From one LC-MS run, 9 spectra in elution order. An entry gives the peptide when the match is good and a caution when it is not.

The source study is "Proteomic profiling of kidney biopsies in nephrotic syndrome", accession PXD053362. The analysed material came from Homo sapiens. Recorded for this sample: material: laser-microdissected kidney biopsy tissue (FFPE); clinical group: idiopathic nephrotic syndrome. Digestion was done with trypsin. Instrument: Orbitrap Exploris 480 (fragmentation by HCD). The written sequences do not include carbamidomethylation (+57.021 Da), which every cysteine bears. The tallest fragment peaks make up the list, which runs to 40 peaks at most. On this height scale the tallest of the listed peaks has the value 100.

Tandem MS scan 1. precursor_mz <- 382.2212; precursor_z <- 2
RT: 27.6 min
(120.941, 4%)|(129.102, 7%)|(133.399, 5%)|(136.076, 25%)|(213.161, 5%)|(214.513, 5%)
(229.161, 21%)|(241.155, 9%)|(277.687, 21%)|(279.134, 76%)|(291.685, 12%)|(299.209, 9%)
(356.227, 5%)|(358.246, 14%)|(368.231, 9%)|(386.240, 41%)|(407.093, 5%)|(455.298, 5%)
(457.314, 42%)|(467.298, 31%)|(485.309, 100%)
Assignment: no reliable match

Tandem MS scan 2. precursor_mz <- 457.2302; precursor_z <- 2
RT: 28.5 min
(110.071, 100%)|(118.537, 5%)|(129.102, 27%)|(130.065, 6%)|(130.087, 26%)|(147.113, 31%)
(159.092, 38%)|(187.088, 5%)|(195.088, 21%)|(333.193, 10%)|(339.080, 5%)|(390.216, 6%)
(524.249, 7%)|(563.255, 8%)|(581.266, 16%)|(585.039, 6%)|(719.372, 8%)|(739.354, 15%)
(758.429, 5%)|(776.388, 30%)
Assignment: HGLSEGWK (0.99)
Annotation: 110.07 (imm. H) | 129.10 (y(1)-H2O) | 130.09 (y(1)-NH3) | 147.11 (y(1)) | 159.09 (imm. W) | 195.09 (b(2)) | 333.19 (y(2)) | 390.22 (y(3)) | 524.25 (b(5)) | 563.26 (b(6)-H2O) | 581.27 (b(6)) | 719.37 (y(6)) | 776.39 (y(7))

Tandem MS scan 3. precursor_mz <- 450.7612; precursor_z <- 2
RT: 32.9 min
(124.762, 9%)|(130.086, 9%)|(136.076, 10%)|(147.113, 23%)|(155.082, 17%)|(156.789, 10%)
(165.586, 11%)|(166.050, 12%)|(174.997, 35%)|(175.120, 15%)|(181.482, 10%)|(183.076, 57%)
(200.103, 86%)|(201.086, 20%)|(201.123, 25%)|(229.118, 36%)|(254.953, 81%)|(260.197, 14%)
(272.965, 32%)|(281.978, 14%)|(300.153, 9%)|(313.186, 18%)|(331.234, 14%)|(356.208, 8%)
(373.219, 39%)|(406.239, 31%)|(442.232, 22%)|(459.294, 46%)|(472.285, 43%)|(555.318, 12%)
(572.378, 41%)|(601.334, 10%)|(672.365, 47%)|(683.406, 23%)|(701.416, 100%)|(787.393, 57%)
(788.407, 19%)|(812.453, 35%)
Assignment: AQELGAALK (0.99)
Annotation: 130.09 (y(1)-NH3) | 147.11 (y(1)) | 183.08 (b(2)-NH3) | 200.10 (b(2)) | 260.20 (y(2)) | 313.19 (int(LGAA)) | 331.23 (y(3)) | 406.24 (y(8)-H2O++) | 442.23 (b(4)) | 459.29 (y(5)) | 572.38 (y(6)) | 683.41 (y(7)-H2O) | 701.42 (y(7)) | 812.45 (y(8)-NH3)

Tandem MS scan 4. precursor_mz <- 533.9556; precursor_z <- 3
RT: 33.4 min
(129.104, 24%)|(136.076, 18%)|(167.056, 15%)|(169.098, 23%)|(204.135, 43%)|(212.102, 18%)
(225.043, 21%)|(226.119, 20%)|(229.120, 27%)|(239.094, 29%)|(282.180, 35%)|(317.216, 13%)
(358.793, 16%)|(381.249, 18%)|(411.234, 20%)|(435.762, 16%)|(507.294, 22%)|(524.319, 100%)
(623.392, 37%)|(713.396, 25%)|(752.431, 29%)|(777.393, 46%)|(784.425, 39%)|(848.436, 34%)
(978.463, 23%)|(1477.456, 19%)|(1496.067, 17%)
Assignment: NKPAIVEAGGM(+15.99)QALGK (0.90)
Annotation: 129.10 (y(1)-H2O) | 169.10 (int(PA)) | 204.14 (y(2)) | 226.12 (b(2)-NH3) | 229.12 (int(VE)) | 282.18 (int(PAI)) | 317.22 (y(3)) | 381.25 (int(PAIV)) | 411.23 (b(4)) | 507.29 (b(5)-NH3) | 524.32 (b(5)) | 623.39 (b(6)) | 713.40 (y(8)-CH4SO) | 752.43 (b(7)) | 777.39 (y(8)) | 848.44 (y(9))

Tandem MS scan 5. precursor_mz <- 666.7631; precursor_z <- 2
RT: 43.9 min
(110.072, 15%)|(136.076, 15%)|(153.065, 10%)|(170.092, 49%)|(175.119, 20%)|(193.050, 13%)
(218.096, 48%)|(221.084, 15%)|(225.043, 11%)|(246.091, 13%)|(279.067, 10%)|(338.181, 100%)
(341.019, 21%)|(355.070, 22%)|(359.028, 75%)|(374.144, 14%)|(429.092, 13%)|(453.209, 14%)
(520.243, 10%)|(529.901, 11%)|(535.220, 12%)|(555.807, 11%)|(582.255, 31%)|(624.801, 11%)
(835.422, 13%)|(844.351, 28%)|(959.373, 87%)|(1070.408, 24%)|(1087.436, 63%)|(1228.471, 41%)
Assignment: NMQDM(+31.99)VEDYR (0.90)
Annotation: 136.08 (imm. Y) | 175.12 (y(1)) | 218.10 (a(2)) | 246.09 (b(2)) | 279.07 (int(DM(+31.99))) | 338.18 (y(2)) | 374.14 (b(3)) | 453.21 (y(3)) | 535.22 (y(8)-H2O++) | 582.26 (y(4)) | 844.35 (y(6)) | 959.37 (y(7)) | 1070.41 (y(8)-NH3) | 1087.44 (y(8))

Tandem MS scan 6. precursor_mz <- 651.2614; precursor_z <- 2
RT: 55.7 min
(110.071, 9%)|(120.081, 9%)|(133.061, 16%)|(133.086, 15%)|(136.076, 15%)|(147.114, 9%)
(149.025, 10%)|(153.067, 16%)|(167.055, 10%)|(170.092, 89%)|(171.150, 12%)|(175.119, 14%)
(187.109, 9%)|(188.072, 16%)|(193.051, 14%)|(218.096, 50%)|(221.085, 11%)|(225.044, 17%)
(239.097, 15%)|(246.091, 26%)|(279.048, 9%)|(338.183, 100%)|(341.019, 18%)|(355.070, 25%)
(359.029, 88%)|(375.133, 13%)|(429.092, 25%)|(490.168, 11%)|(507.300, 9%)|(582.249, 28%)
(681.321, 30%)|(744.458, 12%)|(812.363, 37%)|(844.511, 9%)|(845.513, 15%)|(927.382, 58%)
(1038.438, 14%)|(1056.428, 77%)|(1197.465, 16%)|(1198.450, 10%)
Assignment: NMQ(+0.98)DMVEDYR (0.99)
Annotation: 136.08 (imm. Y) | 175.12 (y(1)) | 218.10 (a(2)) | 246.09 (b(2)) | 338.18 (y(2)) | 375.13 (b(3)) | 582.25 (y(4)) | 681.32 (y(5)) | 812.36 (y(6)) | 927.38 (y(7)) | 1056.43 (y(8))

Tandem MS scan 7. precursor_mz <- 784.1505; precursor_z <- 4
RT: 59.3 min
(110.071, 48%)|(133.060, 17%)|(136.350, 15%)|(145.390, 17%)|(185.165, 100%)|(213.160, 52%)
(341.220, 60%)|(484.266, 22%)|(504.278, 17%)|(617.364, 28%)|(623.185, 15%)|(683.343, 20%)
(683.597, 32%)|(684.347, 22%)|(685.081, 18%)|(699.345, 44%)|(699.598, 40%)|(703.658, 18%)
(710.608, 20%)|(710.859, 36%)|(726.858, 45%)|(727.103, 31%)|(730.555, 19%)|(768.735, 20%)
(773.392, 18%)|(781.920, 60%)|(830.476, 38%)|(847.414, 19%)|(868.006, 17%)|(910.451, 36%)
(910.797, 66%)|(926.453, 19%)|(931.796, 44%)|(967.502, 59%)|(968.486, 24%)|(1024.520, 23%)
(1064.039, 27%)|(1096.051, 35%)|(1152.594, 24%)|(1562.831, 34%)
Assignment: VIQPTSGM(+15.99)IGSLSM(+15.99)HPELANAHNVIVTER (0.25); VIQP(+15.99)TSGMIGSLSM(+15.99)HPELANAHNVIVTER (0.10)
Annotation under the best match: 110.07 (imm. H) | 185.17 (a(2)) | 213.16 (b(2)) | 341.22 (b(3)) | 484.27 (y(8)++) | 504.28 (y(4)) | 617.36 (y(5)) | 768.74 (y(21)+++) | 781.92 (y(14)++) | 830.48 (y(7)) | 931.80 (y(26)+++) | 1096.05 (y(20)++) | 1562.83 (y(14))

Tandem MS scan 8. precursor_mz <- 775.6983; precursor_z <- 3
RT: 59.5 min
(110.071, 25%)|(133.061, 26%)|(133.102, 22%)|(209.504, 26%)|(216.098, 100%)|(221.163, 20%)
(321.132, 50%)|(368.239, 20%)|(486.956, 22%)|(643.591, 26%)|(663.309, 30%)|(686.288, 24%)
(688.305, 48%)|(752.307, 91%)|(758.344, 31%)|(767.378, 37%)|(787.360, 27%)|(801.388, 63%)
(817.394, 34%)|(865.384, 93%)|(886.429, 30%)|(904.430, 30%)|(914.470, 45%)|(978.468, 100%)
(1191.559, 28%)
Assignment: SQMQTQISETNVILSM(+15.99)DNNR (0.90)
Annotation: 216.10 (b(2)) | 686.29 (b(6)-H2O) | 688.31 (y(6)-CH4SO) | 752.31 (y(6)) | 801.39 (y(7)-CH4SO) | 817.39 (b(7)) | 865.38 (y(7)) | 904.43 (b(8)) | 914.47 (y(8)-CH4SO) | 978.47 (y(8)) | 1191.56 (y(10))

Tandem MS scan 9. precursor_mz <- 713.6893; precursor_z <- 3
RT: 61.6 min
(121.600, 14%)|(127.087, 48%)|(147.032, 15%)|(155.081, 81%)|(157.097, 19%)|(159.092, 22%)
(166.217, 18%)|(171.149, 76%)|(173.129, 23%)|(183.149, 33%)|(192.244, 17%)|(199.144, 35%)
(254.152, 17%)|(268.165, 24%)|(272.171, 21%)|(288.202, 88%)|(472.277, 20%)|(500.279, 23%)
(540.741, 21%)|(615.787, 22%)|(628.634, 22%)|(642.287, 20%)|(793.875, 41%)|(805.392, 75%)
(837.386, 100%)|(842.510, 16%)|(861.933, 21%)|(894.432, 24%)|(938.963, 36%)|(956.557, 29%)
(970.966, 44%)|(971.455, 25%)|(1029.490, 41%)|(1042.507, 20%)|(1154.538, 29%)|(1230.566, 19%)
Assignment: VVGPISGADLHGM(+31.99)LEMPDLR (0.25); VVGPISGADLHGMLEM(+31.99)PDLR (0.15)
Annotation under the best match: 171.15 (a(2)) | 199.14 (b(2)) | 254.15 (int(VGP)) | 268.17 (int(GPI)) | 288.20 (y(2)) | 500.28 (y(4)) | 615.79 (y(10)++) | 793.88 (y(14)++) | 837.39 (y(15)++) | 970.97 (y(18)++) | 1230.57 (y(10))